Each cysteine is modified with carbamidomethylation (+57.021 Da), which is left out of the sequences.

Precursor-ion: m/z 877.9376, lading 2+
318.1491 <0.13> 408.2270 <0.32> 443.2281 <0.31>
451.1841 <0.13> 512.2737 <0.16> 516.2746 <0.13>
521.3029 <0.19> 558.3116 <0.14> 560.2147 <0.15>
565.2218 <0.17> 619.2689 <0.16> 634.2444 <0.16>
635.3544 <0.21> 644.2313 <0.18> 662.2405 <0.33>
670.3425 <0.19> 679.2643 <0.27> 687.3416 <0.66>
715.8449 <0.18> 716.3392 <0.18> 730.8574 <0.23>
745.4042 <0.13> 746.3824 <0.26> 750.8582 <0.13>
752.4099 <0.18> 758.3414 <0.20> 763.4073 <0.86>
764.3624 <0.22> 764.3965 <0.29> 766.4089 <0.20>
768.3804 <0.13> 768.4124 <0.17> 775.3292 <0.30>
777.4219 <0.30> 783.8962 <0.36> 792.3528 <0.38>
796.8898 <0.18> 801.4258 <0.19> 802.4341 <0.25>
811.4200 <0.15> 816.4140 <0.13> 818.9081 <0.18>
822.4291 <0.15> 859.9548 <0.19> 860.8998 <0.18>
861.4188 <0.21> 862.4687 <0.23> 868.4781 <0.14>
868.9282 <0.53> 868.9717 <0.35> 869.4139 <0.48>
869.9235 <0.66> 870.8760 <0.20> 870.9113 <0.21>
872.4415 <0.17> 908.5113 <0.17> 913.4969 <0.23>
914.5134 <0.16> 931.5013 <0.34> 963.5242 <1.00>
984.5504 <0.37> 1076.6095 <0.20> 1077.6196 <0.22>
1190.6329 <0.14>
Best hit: TTFDNNISVQNINFK 0.90
Mods: none
Formula: C77H119N21O26
Backbone bonds with an ion: 5 of 14
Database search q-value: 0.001
Precursor neutral mass: 1753.861 Da
Order not fixed by the main ion series: T1-S8, N13-K15
Fragment matches:
- y6, 763.4073
- precursor-NH3 2+ iso1, 869.9235
- precursor-H2O 2+, 868.9282
- precursor-NH3 2+, 869.4139
- y8-H2O, 931.5013
- y3, 408.2270
- y6-NH3, 746.3824
- y7, 862.4687
- y5, 635.3544
- y4, 521.3029
- y14-NH3 2+, 818.9081
- y13-NH3 2+, 768.3804

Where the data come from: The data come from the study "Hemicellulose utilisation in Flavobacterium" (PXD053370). Source organism: Flavobacterium sp. F52. The sample: material: whole cells; medium: minimal A medium with glucose. Digest: trypsin. The instrument used was Orbitrap Fusion.